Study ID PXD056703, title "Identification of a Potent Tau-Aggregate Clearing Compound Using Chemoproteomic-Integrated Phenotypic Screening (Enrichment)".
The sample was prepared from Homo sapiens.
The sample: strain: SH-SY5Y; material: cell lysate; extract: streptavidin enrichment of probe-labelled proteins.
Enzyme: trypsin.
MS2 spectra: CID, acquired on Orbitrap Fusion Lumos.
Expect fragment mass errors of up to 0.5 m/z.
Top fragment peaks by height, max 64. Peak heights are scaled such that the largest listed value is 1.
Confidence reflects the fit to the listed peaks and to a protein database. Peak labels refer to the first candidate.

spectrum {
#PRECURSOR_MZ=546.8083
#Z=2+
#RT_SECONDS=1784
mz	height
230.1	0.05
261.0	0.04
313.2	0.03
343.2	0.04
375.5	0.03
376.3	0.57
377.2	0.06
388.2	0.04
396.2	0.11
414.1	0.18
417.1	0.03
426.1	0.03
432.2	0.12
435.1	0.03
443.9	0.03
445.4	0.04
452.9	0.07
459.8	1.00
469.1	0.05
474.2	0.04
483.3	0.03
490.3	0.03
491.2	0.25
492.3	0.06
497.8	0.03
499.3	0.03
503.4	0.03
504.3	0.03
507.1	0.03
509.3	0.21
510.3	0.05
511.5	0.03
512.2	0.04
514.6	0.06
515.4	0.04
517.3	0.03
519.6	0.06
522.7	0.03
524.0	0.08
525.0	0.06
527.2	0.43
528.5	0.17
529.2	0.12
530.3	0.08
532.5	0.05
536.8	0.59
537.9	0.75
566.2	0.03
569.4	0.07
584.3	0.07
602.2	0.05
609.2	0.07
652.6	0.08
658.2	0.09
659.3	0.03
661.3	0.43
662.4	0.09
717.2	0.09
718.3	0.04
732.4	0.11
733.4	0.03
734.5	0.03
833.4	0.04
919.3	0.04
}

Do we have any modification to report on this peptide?
Yes. What should be reported: a TMT 6/10/11-plex tag on K9.

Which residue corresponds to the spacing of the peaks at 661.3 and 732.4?
The interval measures 71.1 and matches alanine (A), residue mass 71.0.

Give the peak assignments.
y(1) +K(+229.16) = 376.3; y(2) +D = 491.2; y(4) +LG = 661.3; y(5) +A = 732.4; y(6) +T = 833.4; b(5) = 432.2; b(7) +LG = 602.2; b(8) +D = 717.2; y(2)-NH3 = 474.2; b(4)-H2O = 343.2; b(5)-H2O = 414.1; b(6)-H2O = 527.2; b(7)-H2O = 584.3; a(6) = 517.3; p-H2O^2+ = 537.9; y(1) isotope = 377.2; y(2) isotope = 492.3; y(4) isotope = 662.4; b(8) isotope = 718.3; y(5) isotope = 733.4

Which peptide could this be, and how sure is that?
TSATALGDK(+229.16) (confidence 99%)

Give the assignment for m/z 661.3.
The peak at m/z 661.3 belongs to y(4), i.e. the last 4 residues (LGDK), charge 1+.

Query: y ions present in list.
y1, y2, y4, y5 and y6.